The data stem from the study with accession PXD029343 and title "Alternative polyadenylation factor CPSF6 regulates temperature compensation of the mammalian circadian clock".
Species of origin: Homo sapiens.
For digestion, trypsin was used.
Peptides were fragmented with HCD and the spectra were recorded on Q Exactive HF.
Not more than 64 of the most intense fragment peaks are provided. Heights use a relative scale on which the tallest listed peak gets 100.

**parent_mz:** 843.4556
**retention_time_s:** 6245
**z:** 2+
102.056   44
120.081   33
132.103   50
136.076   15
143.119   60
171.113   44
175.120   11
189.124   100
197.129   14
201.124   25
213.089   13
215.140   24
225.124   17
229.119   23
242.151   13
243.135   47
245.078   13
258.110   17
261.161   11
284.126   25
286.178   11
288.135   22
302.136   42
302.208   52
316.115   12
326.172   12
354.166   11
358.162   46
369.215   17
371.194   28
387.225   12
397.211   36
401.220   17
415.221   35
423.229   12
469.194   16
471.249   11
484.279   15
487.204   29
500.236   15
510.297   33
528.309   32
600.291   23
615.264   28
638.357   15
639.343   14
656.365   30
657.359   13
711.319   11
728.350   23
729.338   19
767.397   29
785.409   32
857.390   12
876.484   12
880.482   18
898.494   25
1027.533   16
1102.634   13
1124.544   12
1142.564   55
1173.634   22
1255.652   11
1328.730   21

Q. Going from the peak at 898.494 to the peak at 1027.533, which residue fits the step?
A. The spacing of 129.039 matches glutamate (E), whose residue mass is 129.043.

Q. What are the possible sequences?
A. ETALLQELEDLELGI [99%]

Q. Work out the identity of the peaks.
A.
m/z 102.06: a1
m/z 132.10: y1
m/z 171.11: y2-H2O
m/z 189.12: y2
m/z 201.12: int. DL-CO
m/z 213.09: b2-H2O
m/z 215.14: int. EL-CO
m/z 225.12: int. EL-H2O
m/z 229.12: int. DL
m/z 242.15: int. LQ
m/z 243.14: int. EL
m/z 245.08: int. ED
m/z 258.11: int. QE
m/z 284.13: b3-H2O
m/z 286.18: int. TAL
m/z 302.14: b3
m/z 302.21: y3
m/z 358.16: int. LED
m/z 371.19: int. LQE
m/z 387.23: a4
m/z 397.21: b4-H2O
m/z 415.22: b4
m/z 471.25: int. LEDL
m/z 484.28: int. LLQE
m/z 487.20: int. ELED
m/z 500.24: int. QELE
m/z 510.30: b5-H2O
m/z 528.31: b5
m/z 638.36: b6-H2O
m/z 639.34: b6-NH3
m/z 656.37: b6
m/z 767.40: b7-H2O
m/z 785.41: b7
m/z 880.48: b8-H2O
m/z 898.49: b8
m/z 1027.53: b9
m/z 1124.54: b10-H2O
m/z 1142.56: b10
m/z 1255.65: b11

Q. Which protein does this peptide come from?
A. Eukaryotic translation initiation factor 2A (EIF2A, Q9BY44), residues 571 to 585.

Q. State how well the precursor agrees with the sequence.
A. Referenced to the computed m/z of 843.4458, the error is +11.6 ppm.